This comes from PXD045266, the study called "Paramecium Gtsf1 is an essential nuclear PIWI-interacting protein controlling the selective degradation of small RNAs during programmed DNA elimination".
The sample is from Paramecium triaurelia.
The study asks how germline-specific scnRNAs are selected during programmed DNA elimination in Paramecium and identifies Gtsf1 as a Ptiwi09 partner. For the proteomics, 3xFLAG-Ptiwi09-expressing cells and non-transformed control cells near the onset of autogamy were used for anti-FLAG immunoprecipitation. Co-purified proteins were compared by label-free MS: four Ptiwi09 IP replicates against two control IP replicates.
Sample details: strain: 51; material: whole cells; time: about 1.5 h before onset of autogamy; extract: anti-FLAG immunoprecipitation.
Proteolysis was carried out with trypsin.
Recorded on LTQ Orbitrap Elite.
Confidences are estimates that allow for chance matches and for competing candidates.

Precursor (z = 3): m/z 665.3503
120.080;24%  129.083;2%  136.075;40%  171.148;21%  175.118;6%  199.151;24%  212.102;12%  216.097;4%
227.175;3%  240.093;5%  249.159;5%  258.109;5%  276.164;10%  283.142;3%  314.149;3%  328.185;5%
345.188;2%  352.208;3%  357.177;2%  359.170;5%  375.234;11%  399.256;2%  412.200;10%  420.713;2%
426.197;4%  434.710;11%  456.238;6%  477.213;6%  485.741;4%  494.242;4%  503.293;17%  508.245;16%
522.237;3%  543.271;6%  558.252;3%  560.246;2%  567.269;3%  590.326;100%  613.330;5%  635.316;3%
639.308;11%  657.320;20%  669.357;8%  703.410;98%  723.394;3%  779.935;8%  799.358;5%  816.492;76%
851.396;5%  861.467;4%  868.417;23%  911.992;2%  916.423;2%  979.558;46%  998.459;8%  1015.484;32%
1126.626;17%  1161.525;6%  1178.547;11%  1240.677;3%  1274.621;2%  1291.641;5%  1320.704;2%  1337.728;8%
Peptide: VVEQSNPNFYLISQVTR - confident, 99%
Modifications: none; Elemental formula: C89H140N24O28; Monoisotopic mass: 1993.0269 Da; Mass error: +1.1 ppm; Share of listed intensity explained: 81%; Bonds covered: 13 of 16; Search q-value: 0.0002; Precursor neutral mass: 1993.029 Da
Assigned peaks: 120.080 immonium F; 136.075 immonium Y; 171.148 a2+; 175.118 y1+; 212.102 internal-NP; 216.097 internal-QS; 227.175 internal-LI; 258.109 internal-EQ; 276.164 y2+; 328.185 b3+; 352.208 y6++; 357.177 internal-VEQ; 359.170 internal-PNF; 375.234 y3+; 503.293 y4+; 522.237 internal-PNFY; 543.271 b5+; 590.326 y5+; 635.316 internal-PNFYL; 639.308 b6-H2O+; 657.320 b6+; 669.357 y11++; 703.410 y6+; 816.492 y7+; 851.396 b8-NH3+; 868.417 b8+; 979.558 y8+; 998.459 b9-NH3+; 1015.484 b9+; 1126.626 y9+; 1161.525 b10-NH3+; 1178.547 b10+; 1240.677 y10+; 1291.641 b11+; 1320.704 y11-NH3+; 1337.728 y11+